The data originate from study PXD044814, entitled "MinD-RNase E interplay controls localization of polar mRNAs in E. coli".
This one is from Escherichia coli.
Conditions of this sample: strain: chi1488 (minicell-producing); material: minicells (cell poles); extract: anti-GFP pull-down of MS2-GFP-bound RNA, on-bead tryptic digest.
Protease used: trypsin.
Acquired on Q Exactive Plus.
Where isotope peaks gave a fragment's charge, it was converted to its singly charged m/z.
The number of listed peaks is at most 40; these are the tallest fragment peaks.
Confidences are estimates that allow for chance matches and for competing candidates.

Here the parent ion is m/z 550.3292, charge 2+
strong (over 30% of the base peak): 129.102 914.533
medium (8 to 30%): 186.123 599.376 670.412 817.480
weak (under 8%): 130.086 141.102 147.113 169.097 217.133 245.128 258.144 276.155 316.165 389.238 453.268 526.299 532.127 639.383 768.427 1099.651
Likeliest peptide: GKPFAPLLEK 0.99
Precursor error: +0.1 ppm
Explained intensity: 98%
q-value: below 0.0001
Species: Escherichia coli
Neutral mass: 1098.644 Da
Order not shown by the fragments: G1-K2, P6-L7
Marked peaks: {"129.102": "y1-18", "130.086": "y1-17", "147.113": "y1", "169.097": "b2-17", "186.123": "b2", "217.133": "int. PF-28", "245.128": "int. PF", "258.144": "y2-18", "276.155": "y2", "316.165": "int. PFA", "389.238": "y3", "453.268": "int. PLLE", "526.299": "int. PFAPL", "599.376": "y5", "639.383": "int. PFAPLL", "670.412": "y6", "817.480": "y7", "914.533": "y8", "1099.651": "precursor"}